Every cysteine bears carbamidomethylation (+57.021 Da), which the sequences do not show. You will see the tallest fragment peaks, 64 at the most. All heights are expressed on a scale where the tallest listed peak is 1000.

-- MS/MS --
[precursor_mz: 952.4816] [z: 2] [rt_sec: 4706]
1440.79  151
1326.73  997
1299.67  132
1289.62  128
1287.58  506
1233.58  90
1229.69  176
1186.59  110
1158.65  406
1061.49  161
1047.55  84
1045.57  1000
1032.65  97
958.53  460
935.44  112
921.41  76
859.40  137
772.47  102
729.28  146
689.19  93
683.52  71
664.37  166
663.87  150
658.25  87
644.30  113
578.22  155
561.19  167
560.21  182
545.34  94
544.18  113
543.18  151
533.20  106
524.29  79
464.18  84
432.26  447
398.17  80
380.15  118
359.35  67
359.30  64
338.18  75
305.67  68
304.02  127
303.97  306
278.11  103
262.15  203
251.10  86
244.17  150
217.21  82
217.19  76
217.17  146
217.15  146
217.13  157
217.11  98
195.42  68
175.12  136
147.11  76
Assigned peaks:
175.12 y1+ +R
262.15 y2+ +S
432.26 y4+ +GL
545.34 y5+ +I
772.47 y7+ +NL
958.53 y9+ +GE
1045.57 y10+ +S
1158.65 y11+ +L
1229.69 y12+ +A
1326.73 y13+ +P
663.87 y13++
1440.79 y14+ +N
464.18 b4+
578.22 b5+ +N
859.40 b8+ +PAL
560.21 b5-H2O+
561.19 b5-NH3+
658.25 b6-NH3+
729.28 b7-NH3+
278.11 internal YN
664.37 y13++ 13C
Interpretation: EGYNNPALSGENLIGLSR
Estimated confidence: secure, 99%
Modifications: none; Chemical formula: C81H130N24O29; Explained intensity: 57%; Bond coverage: 11 of 17; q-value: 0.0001; Taxon: Bos taurus; Neutral mass: 1902.949 Da; Order taken from the database: E1-N4, G10-E11, N12-L13, G15-L16

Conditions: The sample was taken from Bos taurus. Holstein bull calves were fed a high or moderate plane of nutrition for the first 12 weeks of life. Testes parenchyma proteomes were compared to see how early life nutrition affects testicular development. Recorded for this sample: material: testes parenchyma. The digest was prepared with trypsin. Instrument: Q Exactive, HCD.